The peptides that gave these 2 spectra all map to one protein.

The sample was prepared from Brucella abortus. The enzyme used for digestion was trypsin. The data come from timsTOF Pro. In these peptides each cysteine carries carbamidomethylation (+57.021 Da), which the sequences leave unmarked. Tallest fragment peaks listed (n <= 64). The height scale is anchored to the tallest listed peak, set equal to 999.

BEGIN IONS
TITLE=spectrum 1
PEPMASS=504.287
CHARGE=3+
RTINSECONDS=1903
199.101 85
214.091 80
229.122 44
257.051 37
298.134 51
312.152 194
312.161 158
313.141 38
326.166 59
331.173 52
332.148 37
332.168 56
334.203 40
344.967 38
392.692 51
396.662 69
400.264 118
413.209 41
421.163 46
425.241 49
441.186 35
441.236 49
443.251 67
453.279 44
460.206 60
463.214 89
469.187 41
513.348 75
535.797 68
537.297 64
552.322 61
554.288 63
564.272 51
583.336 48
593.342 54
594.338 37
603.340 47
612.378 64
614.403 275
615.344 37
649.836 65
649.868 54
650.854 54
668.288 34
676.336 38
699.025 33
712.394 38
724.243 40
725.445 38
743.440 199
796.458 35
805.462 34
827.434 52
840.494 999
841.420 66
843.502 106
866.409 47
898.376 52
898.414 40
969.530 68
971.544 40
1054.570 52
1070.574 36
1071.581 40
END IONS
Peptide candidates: {"VIDLTEPETLRPK": 0.99}
Annotated peaks: 400.264 [y3], 441.236 [internal LTEP], 443.251 [internal IDLT], 513.348 [y4], 535.797 [y9²⁺], 583.336 [y10-H2O²⁺], 614.403 [y5], 743.440 [y6], 840.494 [y7], 969.530 [y8], 1070.574 [y9], 1071.581 [y9 M+1]

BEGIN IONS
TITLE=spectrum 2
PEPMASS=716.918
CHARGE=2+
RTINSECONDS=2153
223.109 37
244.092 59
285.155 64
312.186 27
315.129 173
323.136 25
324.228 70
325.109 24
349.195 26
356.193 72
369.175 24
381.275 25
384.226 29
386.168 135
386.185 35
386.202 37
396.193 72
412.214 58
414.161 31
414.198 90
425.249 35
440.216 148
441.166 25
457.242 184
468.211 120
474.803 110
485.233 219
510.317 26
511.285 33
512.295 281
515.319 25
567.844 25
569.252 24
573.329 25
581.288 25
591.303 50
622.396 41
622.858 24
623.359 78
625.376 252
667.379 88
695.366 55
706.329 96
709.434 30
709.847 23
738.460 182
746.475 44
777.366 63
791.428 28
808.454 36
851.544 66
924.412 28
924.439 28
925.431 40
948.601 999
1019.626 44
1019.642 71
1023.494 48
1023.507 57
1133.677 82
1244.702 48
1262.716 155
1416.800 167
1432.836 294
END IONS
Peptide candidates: {"VAENAPLILSIHR": 0.99}
Annotated peaks: 244.092 [internal EN], 315.129 [internal AEN], 324.228 [internal PLI], 386.168 [internal AENA], 386.202 [a4], 414.198 [b4], 457.242 [a5], 468.211 [b5-NH3], 474.803 [y8²⁺], 485.233 [b5], 510.317 [y9²⁺], 512.295 [y4], 622.858 [y11-H2O²⁺], 625.376 [y5], 667.379 [y12²⁺], 695.366 [b7], 738.460 [y6], 791.428 [b8-NH3], 808.454 [b8], 851.544 [y7], 948.601 [y8], 1019.642 [y9], 1133.677 [y10], 1244.702 [y11-H2O], 1262.716 [y11]
Probable second peptide in the scan: SPNIVFADSDLEK (2+), giving 412.214 [b4], 511.285 [b5], 706.329 [y6], 1023.494 [y9]

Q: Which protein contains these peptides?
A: Adenylosuccinate synthetase (purA, P0C115).

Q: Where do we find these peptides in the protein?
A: VAENAPLILSIHR (99-111), VIDLTEPETLRPK (148-160).

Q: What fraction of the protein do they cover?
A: 6% (26 of 429 residues).